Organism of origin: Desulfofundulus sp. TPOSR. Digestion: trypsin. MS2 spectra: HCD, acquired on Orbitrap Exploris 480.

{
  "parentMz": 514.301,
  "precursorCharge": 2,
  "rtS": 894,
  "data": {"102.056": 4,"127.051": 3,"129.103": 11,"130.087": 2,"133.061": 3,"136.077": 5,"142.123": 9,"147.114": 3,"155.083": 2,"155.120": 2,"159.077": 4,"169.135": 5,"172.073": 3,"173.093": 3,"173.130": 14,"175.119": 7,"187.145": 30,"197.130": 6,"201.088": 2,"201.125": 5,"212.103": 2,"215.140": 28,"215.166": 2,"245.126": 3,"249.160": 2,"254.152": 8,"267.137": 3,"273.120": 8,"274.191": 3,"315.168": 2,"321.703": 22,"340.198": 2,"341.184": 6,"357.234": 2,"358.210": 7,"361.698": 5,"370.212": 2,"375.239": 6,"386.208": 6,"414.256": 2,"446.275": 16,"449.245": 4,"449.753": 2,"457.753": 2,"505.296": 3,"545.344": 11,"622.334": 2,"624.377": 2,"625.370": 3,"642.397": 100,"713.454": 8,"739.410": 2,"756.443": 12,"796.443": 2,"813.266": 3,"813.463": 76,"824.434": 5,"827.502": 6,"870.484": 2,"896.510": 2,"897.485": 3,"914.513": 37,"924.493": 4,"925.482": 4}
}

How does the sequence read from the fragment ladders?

For the precursor at m/z 514.301 in charge state 2+, the neutral mass is 1026.587 Da.

y series, C-terminal end first, starting from the mass of water plus a proton (19.018):
y1 175.119: +156.101 = R
y2 274.191: +99.072 = V
y3 375.239: +101.048 = T
y4 446.275: +71.036 = A
y5 545.344: +99.069 = V
y6 642.397: +97.053 = P
y7 756.443: +114.046 = N
y8 813.463: +57.020 = G
y9 914.513: +101.050 = T
From the end of the y ladder to the whole peptide (MH+): 113.08 = L/I

b series, read from the N-terminus, beginning at a proton (1.007):
b2 215.140: +214.133 = possibly L/I + T (order not shown)
b4 386.208: +171.068 = possibly G + N (order not shown)

matched_peptide = ITGNPVATVR; calculated_mass = 1026.582 Da. Caveat: nothing in these steps tells L from I.

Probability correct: 99%
Peak assignments: 155.083: int(AT-H2O), 159.077: int(TG), 172.073: int(GN), 173.093: int(AT), 173.130: int(TV-CO), 175.119: y1, 187.145: a2, 197.130: b2-H2O, 201.125: int(TV), 212.103: int(NP), 215.140: b2, 254.152: b3-H2O, 273.120: int(TGN), 274.191: y2, 321.703: y6 2+, 358.210: y3-NH3, 370.212: y7-NH3 2+, 375.239: y3, 386.208: b4, 446.275: y4, 449.245: y9-NH3 2+, 505.296: precursor-H2O 2+, 545.344: y5, 625.370: y6-NH3, 642.397: y6, 739.410: y7-NH3, 756.443: y7, 796.443: y8-NH3, 813.463: y8, 896.510: y9-H2O, 897.485: y9-NH3, 914.513: y9